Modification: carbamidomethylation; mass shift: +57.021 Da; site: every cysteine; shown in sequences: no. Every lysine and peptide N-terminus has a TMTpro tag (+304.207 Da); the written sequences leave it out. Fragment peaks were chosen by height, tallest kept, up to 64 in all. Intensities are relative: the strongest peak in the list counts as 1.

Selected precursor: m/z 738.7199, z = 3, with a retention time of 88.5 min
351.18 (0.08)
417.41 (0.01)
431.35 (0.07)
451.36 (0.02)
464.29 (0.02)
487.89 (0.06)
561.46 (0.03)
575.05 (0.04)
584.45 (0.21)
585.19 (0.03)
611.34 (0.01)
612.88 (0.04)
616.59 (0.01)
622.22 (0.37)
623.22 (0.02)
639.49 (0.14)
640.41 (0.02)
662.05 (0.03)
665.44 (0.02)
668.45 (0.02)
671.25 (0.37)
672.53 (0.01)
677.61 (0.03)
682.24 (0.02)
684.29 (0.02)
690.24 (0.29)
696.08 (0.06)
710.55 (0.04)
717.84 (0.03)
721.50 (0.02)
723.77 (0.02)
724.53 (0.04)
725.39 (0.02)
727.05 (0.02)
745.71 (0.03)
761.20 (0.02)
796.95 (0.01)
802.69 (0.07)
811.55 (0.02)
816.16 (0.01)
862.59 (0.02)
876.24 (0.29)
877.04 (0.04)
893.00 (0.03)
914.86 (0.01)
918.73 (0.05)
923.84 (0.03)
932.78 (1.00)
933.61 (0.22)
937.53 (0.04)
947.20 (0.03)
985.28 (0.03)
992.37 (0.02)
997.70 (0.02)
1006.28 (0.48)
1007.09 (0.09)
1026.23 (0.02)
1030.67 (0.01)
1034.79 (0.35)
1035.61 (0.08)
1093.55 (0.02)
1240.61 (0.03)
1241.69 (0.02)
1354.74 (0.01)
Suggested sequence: SGAFGHLFRPDNFIFGQ
Probability correct: 0.99
Not ruled out: none
PTMs: only the fixed ones | Chemical formula: C98[13C]7H149N25[15N]2O26 | Explained intensity: 73% | Bond coverage: 10 of 16 | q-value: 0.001 | Protein match: Tubulin beta-3 chain (TUBB3, Q13509) | Position in protein: 78-94 | Taxon: Homo sapiens | Specificity: one end was not made by the enzyme | Order not shown by the fragments: S1-G5, P10-N12
Peak labels:
* 351.18 = y_3
* 487.89 = b_7++
* 561.46 = b_8++
* 584.45 = b_13+++
* 622.22 = b_14+++
* 639.49 = b_9++ or a_4
* 671.25 = b_15+++
* 677.61 = y_11++
* 690.24 = b_16+++
* 724.53 = b_5
* 802.69 = b_12++
* 876.24 = b_13++
* 932.78 = b_14++
* 937.53 = y_8
* 1006.28 = b_15++
* 1034.79 = b_16++
* 1240.61 = y_10
* 1241.69 = y_10 iso1

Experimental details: Sampled organism(s): Homo sapiens. Sample details: material: retina (macular punch inferior to fovea); mixed in multiplex: post-mortem interval 12 h and 18 h, 7 donors; fraction: high pH fraction 34% acetonitrile. Peptides were produced with trypsin as the protease. MS instrument: Orbitrap Eclipse | fragmentation: CID. MS2 resolution: low (0.5 m/z tolerance).